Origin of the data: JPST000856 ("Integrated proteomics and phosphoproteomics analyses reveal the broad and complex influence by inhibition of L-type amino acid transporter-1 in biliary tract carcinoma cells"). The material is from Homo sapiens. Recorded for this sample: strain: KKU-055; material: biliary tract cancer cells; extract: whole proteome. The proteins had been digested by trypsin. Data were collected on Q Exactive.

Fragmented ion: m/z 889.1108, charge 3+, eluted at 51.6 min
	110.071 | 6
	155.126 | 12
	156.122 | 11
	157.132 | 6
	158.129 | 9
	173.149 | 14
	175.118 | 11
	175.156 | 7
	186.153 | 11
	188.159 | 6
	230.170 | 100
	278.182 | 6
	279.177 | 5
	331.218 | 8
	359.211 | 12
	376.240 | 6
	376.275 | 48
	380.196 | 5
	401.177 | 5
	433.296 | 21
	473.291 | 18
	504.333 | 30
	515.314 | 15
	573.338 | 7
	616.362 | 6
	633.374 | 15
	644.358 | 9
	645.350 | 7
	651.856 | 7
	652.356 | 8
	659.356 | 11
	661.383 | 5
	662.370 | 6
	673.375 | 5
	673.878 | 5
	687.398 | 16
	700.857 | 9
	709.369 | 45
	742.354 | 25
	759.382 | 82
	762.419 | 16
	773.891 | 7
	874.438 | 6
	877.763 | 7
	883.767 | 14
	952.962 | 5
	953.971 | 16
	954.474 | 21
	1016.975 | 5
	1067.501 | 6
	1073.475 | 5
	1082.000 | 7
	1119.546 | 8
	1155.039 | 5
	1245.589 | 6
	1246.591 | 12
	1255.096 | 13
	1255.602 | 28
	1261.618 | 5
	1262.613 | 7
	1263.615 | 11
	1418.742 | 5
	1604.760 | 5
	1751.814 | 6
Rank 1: (+229.16)-EREDGK(+229.16)EDEGGNEEEAGK(+229.16) (prob. 0.99)
Modifications: a TMT 6/10/11-plex tag on the N-terminus, a TMT 6/10/11-plex tag on K6 and a TMT 6/10/11-plex tag on K18
Monoisotopic mass: 2664.3083 Da
Mass error: +0.8 ppm
Protein: High mobility group nucleosome-binding domain-containing protein 5 (HMGN5, P82970)
Species: Homo sapiens
Precursor neutral mass: 2664.311 Da
Residues whose order the peaks leave open: G5-E7, G10-E13
Peak identities:
| m/z | ion |
|---|---|
| 230.170 | whole tag |
| 331.218 | a1 |
| 359.211 | b1 |
| 376.275 | y1 |
| 380.196 | b4^2 |
| 401.177 | internal-RED |
| 433.296 | y2 |
| 504.333 | y3 |
| 515.314 | b2 |
| 616.362 | a3 |
| 633.374 | y4 |
| 644.358 | b3 |
| 651.856 | b7^2 |
| 652.356 | b7^2 13C |
| 659.356 | internal-EDGK(+229.16) |
| 700.857 | b8-NH3^2 |
| 709.369 | b8^2 |
| 742.354 | b4-NH3 |
| 759.382 | b4 |
| 762.419 | y5 |
| 773.891 | b9^2 |
| 874.438 | y6-NH3 |
| 953.971 | y14^2 |
| 954.474 | y14^2 13C |
| 1016.975 | b14^2 |
| 1067.501 | y16-NH3^2 |
| 1119.546 | y9 |